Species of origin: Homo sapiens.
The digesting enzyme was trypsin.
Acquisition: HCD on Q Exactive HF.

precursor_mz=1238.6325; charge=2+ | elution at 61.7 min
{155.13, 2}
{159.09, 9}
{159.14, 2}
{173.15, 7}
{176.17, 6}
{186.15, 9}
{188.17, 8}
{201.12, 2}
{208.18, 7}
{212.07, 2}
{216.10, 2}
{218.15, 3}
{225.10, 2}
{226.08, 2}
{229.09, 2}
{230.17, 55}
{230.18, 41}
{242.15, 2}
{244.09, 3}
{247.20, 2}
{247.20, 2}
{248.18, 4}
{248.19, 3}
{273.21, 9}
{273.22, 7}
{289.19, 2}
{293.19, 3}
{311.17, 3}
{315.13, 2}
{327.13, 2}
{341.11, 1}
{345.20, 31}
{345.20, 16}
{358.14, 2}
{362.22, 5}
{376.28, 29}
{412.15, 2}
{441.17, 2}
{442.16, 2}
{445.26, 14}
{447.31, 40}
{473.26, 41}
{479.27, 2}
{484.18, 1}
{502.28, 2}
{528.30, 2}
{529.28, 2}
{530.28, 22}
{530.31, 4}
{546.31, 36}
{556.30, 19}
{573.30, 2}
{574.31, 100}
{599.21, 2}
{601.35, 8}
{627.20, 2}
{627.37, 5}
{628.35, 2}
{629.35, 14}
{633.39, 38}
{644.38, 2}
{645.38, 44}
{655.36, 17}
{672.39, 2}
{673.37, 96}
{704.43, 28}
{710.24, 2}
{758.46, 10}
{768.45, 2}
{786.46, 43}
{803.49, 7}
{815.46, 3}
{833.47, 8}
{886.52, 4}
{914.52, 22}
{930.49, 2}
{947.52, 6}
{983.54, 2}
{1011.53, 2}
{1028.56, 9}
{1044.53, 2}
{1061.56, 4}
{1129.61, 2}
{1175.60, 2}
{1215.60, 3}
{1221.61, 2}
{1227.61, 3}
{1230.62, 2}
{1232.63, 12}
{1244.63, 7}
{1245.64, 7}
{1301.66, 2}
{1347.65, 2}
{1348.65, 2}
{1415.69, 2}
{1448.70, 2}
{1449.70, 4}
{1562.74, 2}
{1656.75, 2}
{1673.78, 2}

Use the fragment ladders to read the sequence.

A precursor at m/z 1238.6325 with charge 2+ means a neutral mass of 2475.250 Da.

y ions in order from the C-terminus, measured from water plus a proton (19.018):
y1 376.28: +357.26 = K(+229.16)
y2 447.31: +71.03 = A
y3 633.39: +186.08 = W
y4 704.43: +71.04 = A
y5 833.47: +129.04 = E
y6 947.52: +114.05 = N
y7 1061.56: +114.04 = N
y8 1175.60: +114.04 = N
y9 1232.63: +57.03 = G
y10 1347.65: +115.02 = D
y11 1448.70: +101.05 = T
y12 1562.74: +114.04 = N
Remaining mass between the last y ion and MH+: 913.52 = unidentified residues

For the b series, read from the N-terminus and start from a proton (1.007):
b1 345.20: +344.19 = D with the terminal +229.16
b2 473.26: +128.06 = Q
b3 574.31: +101.05 = T
b4 673.37: +99.06 = V
b5 786.46: +113.09 = L/I
b6 914.52: +128.06 = Q
b7 1028.56: +114.04 = N
b8 1129.61: +101.05 = T
b9 1244.63: +115.02 = D
b10 1301.66: +57.03 = G
b11 1415.69: +114.03 = N

Match: [TMT6plex]-DQTVIQNTDGNNNEAWAK[TMT6plex], calculated mass 2475.240 Da. The steps do not tell L from I, so the letters chosen there are not shown by the ladders.

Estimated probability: 0.99
Fragment matches: y1 at 376.28 | y2 at 447.31 | y3 at 633.39 | y4 at 704.43 | y5 at 833.47 | y6 at 947.52 | y7 at 1061.56 | y8 at 1175.60 | y9 at 1232.63 | y10 at 1347.65 | y11 at 1448.70 | y12 at 1562.74 | b1 at 345.20 | b2 at 473.26 | b3 at 574.31 | b4 at 673.37 | b5 at 786.46 | b6 at 914.52 | b7 at 1028.56 | b8 at 1129.61 | b9 at 1244.63 | b10 at 1301.66 | b11 at 1415.69 | y5-H2O at 815.46 | y6-NH3 at 930.49 | y7-NH3 at 1044.53 | y9-NH3 at 1215.60 | y13-NH3 at 1673.78 | b3-H2O at 556.30 | b4-H2O at 655.36 | b5-H2O at 768.45 | b7-NH3 at 1011.53 | b9-NH3 at 1227.61 | a2 at 445.26 | a3 at 546.31 | a4 at 645.38 | a5 at 758.46 | a6 at 886.52 | int. TV at 201.12 | int. NT at 216.10 | int. NE-H2O at 226.08 | int. NN at 229.09 | int. IQ at 242.15 | int. NE at 244.09 | int. NEA at 315.13 | int. NNE at 358.14 | imm. W at 159.09 | whole tag at 230.17 | b9 isotope at 1245.64 | y10 isotope at 1348.65